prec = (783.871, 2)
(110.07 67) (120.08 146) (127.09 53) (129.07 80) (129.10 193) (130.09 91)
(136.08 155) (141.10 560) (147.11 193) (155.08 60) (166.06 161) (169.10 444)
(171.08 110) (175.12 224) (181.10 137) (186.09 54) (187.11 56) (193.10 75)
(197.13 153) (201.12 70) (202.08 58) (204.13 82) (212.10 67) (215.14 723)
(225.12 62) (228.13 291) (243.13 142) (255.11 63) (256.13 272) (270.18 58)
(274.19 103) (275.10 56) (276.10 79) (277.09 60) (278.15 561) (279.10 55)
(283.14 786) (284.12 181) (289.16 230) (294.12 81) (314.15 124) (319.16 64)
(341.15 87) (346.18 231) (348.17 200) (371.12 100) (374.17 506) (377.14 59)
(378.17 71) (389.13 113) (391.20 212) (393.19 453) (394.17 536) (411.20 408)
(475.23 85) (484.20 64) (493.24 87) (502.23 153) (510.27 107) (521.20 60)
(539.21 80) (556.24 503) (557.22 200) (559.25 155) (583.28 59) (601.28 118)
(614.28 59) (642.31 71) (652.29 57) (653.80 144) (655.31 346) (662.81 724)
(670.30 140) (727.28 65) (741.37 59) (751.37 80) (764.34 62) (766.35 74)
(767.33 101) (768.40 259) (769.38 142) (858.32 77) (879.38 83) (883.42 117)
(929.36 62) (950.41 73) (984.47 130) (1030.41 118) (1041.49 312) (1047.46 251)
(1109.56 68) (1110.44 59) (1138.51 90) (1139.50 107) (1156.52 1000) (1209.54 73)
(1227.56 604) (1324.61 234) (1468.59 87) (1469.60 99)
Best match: EIPAN(+0.98)GTDIVYDMK
ID confidence: 99%
Modifications: deamidation on N5 | Formula: C68H107N15O25S | Theoretical neutral mass: 1565.7283 Da | Cleavages seen: 11 of 13 | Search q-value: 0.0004 | Source protein: Platelet-derived growth factor receptor-like protein (PDGFRL, Q15198) | Residues: 215-228 | Taxon: Homo sapiens | Measured neutral mass: 1565.727 Da | Order not fixed by the main ion series: E1-I2, Y11-D12
Fragment matches: y1 (147.11), y2 (278.15), y4 (556.24), y5 (655.31), y6 (768.40), y7 (883.42), y8 (984.47), y9 (1041.49), y10 (1156.52), y11 (1227.56), y11++ (614.28), y12 (1324.61), y12++ (662.81), b2 (243.13), b6 (583.28), y1-H2O (129.10), y1-NH3 (130.09), y6-NH3 (751.37), y10-H2O (1138.51), y10-NH3 (1139.50), y11-H2O (1209.54), y12-H2O++ (653.80), b2-H2O (225.12), a2 (215.14), int(PA-CO) (141.10), int(PA) (169.10), int(YD) (279.10), int(PAN(+0.98)) (284.12), int(PAN(+0.98)G) (341.15), int(VYD) (378.17), int(N(+0.98)GTD) (389.13), Imm-Y (136.08)

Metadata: The origin of the sample is Homo sapiens. Digestion enzyme: trypsin. The peptide ions were fragmented by HCD; the mass spectrometer was Orbitrap Fusion Lumos.